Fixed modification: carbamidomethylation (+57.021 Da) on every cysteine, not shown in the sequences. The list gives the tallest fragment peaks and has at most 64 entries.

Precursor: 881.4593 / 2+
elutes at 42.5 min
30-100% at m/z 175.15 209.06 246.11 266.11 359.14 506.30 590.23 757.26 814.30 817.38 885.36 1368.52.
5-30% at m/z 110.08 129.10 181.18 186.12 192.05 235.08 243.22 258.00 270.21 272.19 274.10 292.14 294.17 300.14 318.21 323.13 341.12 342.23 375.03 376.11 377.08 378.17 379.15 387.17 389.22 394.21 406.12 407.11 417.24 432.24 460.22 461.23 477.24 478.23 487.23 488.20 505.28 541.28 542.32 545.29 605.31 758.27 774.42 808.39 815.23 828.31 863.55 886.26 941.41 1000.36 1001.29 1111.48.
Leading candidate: AHGKPCGILAPVEADAR
Assignment confidence: almost certain
Formula: C75H124N24O23S
Monoisotopic mass: 1760.8992 Da
Intensity explained: 32%
Cleavages seen: 10 of 16
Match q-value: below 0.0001
Marked peaks: 110.08 immonium H, 175.15 y1, 181.18 a2, 209.06 b2, 246.11 y2, 266.11 b3, 376.11 b4-H2O, 394.21 b4, 432.24 y4, 757.26 y7, 758.27 y7 iso1, 828.31 y8, 941.41 y9, 1111.48 y11, 1368.52 y13

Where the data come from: Source organism: Salmonella phage SPN3US. Recorded for this sample: material: cells; medium: M9CA medium with glucose. The protease here was trypsin. Run on Orbitrap Fusion Lumos. Fragment masses are of low resolution, good to about 0.5 m/z.